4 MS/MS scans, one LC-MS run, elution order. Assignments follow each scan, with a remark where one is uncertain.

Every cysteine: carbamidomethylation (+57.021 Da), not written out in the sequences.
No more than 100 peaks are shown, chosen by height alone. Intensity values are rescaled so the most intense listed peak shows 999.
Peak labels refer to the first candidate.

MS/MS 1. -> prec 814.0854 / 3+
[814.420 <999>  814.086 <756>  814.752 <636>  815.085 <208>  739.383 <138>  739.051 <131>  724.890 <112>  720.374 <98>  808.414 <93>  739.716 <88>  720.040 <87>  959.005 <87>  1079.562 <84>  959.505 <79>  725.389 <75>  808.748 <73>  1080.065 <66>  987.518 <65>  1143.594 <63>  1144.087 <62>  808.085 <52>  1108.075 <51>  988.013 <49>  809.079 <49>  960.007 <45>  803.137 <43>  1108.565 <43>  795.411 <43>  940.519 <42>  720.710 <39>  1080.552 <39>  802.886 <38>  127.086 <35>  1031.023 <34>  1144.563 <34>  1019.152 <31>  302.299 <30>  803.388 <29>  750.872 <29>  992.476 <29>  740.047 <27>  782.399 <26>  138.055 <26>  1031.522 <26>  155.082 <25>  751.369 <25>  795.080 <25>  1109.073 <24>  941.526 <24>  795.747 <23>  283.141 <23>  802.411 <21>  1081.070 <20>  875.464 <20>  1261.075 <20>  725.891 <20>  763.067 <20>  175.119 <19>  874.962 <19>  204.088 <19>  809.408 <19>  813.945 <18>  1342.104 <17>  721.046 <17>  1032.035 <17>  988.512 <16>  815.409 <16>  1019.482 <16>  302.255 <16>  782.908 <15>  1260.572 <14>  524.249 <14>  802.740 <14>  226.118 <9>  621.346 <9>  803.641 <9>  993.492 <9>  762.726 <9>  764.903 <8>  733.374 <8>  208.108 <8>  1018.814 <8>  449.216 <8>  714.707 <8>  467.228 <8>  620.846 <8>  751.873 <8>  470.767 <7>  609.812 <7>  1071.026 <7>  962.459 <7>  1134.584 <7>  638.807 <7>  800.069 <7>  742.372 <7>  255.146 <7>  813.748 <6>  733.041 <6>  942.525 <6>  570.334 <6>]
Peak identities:
* 175.12 = y1 +R
* 570.33 = y6
* 940.52 = y10
* 470.77 = y10++
* 724.89 = y15++
* 782.40 = y16++ +D
* 874.96 = y18++ +GK
* 959.01 = y20++ +PA
* 987.52 = y21++ +G
* 1031.02 = y22++ +S
* 1079.56 = y23++ +P
* 1108.08 = y24++ +G
* 739.05 = y24+++
* 1143.59 = y25++ +A
* 762.73 = y25+++
* 795.08 = y26+++ +P
* 155.08 = b2 +GP
* 226.12 = b3 +A
* 283.14 = b4 +G
* 467.23 = b6 +PS
* 524.25 = b7 +G
* 992.48 = b12
* 750.87 = b17++
* 609.81 = y13-NH3++
* 1071.03 = y23-NH3++
* 208.11 = b3-H2O
* 449.22 = b6-H2O
* 742.37 = b17-NH3++
* 127.09 = a2
* 255.15 = a4
* 808.09 = prec-H2O+++
* 808.41 = prec-NH3+++
* 814.09 = prec+++
* 725.39 = y15++ 13C
* 725.89 = y15++ 13C2
* 739.38 = y24+++ 13C
* 739.72 = y24+++ 13C2
* 740.05 = y24+++ 13C3
* 751.37 = b17++ 13C
* 751.87 = b17++ 13C2
* 763.07 = y25+++ 13C
* 782.91 = y16++ 13C
* 795.41 = y26+++ 13C
* 795.75 = y26+++ 13C2
* 808.75 = prec-NH3+++ 13C
* 809.08 = prec-NH3+++ 13C2
* 809.41 = prec-NH3+++ 13C3
* 814.42 = prec+++ 13C
* 814.75 = prec+++ 13C2
* 815.09 = prec+++ 13C3
* 875.46 = y18++ 13C
* 941.53 = y10 13C
* 942.53 = y10 13C2
* 959.51 = y20++ 13C
* 960.01 = y20++ 13C2
* 988.01 = y21++ 13C
* 988.51 = y21++ 13C2
* 1031.52 = y22++ 13C
* 1080.07 = y23++ 13C
* 1144.09 = y25++ 13C
Best candidate: GPAGPSGPAGKDGRTGHP[+15.9949]GTVGPAGIR (30%)

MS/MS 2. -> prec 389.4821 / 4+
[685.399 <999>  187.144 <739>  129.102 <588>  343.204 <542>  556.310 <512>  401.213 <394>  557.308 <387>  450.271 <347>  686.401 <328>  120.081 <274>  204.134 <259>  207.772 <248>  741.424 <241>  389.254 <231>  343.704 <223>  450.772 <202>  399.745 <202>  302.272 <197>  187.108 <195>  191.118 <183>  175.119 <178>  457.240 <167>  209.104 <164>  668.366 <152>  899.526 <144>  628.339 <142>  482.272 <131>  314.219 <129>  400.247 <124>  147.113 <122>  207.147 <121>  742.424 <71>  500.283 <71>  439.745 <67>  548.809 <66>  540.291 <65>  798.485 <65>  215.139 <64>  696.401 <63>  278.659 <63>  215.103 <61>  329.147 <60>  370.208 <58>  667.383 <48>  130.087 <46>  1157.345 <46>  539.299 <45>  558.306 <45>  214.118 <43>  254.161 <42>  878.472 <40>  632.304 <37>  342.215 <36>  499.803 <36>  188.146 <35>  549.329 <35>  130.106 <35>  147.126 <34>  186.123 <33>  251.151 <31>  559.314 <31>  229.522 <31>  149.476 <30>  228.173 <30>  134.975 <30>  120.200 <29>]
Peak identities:
* 147.11 = y1 +K
* 204.13 = y2 +G
* 685.40 = y6
* 343.20 = y6++
* 798.49 = y7 +L
* 399.75 = y7++
* 899.53 = y8 +T
* 450.27 = y8++
* 499.80 = y9++ +V
* 228.17 = b2 +VK
* 342.22 = b4 +GG
* 556.31 = b6 +VD
* 278.66 = b6++
* 129.10 = y1-H2O
* 130.09 = y1-NH3
* 186.12 = y2-H2O
* 187.11 = y2-NH3
* 667.38 = y6-H2O
* 668.37 = y6-NH3
* 548.81 = y10-NH3++
* 370.21 = b8-NH3++
* 314.22 = a4
* 187.14 = internal-TL-CO
* 214.12 = internal-GGV
* 215.10 = internal-VD
* 215.14 = internal-TL
* 254.16 = internal-PR
* 329.15 = internal-GGVD
* 482.27 = internal-PRVE
* 130.11 = y1-H2O 13C
* 188.15 = internal-TL-CO 13C
* 343.70 = y6++ 13C
* 400.25 = y7++ 13C
* 450.77 = y8++ 13C
* 557.31 = b6 13C
* 686.40 = y6 13C
Best candidate: VKGGVDVTLPRVEGK selected as M+1 (98%)
Intensity explained: 68% | Residues the ladder does not order: V1-K2, V5-D6, P10-E13

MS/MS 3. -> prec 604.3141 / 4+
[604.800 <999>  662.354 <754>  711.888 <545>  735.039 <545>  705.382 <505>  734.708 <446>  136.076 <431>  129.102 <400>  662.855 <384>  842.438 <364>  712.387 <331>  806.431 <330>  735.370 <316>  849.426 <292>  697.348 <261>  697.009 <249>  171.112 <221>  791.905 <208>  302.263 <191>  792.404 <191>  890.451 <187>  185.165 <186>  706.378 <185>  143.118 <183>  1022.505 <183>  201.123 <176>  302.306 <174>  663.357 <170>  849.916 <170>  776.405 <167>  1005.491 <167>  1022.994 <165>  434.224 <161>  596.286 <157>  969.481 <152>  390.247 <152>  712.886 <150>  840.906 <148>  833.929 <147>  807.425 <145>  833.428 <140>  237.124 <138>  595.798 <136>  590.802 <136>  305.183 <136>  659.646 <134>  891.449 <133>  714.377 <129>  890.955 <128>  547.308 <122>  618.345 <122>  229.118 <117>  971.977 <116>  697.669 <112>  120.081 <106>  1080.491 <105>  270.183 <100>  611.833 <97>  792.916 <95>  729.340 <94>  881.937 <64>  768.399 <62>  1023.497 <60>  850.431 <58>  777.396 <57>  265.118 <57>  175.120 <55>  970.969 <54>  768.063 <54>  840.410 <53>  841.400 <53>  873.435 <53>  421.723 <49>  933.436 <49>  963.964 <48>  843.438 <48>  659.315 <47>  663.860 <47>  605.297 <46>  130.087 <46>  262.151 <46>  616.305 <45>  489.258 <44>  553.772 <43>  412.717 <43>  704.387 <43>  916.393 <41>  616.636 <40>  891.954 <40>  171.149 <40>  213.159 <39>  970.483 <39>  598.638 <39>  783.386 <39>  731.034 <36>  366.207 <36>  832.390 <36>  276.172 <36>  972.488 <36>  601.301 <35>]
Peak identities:
* 175.12 = y1 +R
* 390.25 = y3 +SK
* 611.83 = y10++
* 662.35 = y11++ +T
* 711.89 = y12++ +V
* 776.41 = y13++ +E
* 833.43 = y14++ +N
* 890.45 = y15++ +N
* 971.98 = y16++ +Y
* 1022.51 = y17++ +T
* 171.11 = b2 +VA
* 270.18 = b3 +V
* 881.94 = y15-NH3++
* 143.12 = a2
* 120.08 = imm. F
* 136.08 = imm. Y
* 662.86 = y11++ 13C
* 663.36 = y11++ 13C2
* 663.86 = y11++ 13C3
* 712.39 = y12++ 13C
* 712.89 = y12++ 13C2
* 833.93 = y14++ 13C
* 890.96 = y15++ 13C
* 891.45 = y15++ 13C2
* 891.95 = y15++ 13C3
Best candidate: VAVVTYNNEVTTEIRFADSKR selected as M+2 (75%); VAVVTYN[+0.9840]NEVTTEIRFADSKR selected as M+1 (15%)
The extra dalton could be deamidation or an isotope peak.

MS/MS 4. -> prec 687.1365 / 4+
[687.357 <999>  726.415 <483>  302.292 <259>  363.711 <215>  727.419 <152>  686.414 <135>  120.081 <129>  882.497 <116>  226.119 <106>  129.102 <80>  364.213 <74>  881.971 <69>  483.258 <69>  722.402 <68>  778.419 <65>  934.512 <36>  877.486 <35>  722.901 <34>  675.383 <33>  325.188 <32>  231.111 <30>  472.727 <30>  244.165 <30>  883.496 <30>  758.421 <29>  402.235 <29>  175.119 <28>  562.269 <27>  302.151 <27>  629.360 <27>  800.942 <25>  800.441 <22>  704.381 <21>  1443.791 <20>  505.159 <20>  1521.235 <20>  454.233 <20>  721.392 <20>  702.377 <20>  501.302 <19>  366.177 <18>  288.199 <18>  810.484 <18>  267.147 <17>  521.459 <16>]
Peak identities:
* 244.17 = y2 +PK
* 402.24 = y4 +SA
* 501.30 = y5 +V
* 629.36 = y6 +Q
* 726.42 = y7 +P
* 363.71 = y7++
* 882.50 = y9 +GV
* 881.97 = b17++
* 129.10 = y1-H2O
* 231.11 = b2-H2O
* 302.15 = b3-H2O
* 226.12 = internal-PQ
* 325.19 = internal-PQV
* 483.26 = internal-PQVSA
* 120.08 = imm. F
* 364.21 = y7++ 13C
* 727.42 = y7 13C
* 883.50 = y9 13C
Best candidate: FTAPQVELVGPRLPGAEVGVPQVSAPK selected as M+2 (90%)
Intensity explained: 46% | Residues the ladder does not order: F1-E17, G19-V20, S24-A25, P26-K27

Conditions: Organism(s): Homo sapiens. Sural nerve biopsies from patients with chronic inflammatory demyelinating polyneuropathy (CIDP) were profiled for complement involvement using label-free proteomics. CIDP nerves were compared with non-diseased control nerves. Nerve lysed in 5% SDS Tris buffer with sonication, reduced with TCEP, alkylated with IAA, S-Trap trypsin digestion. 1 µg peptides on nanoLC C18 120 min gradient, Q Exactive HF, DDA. Sample conditions: material: sural nerve. enzyme=trypsin. Fragmentation: HCD; instrument: Q Exactive HF.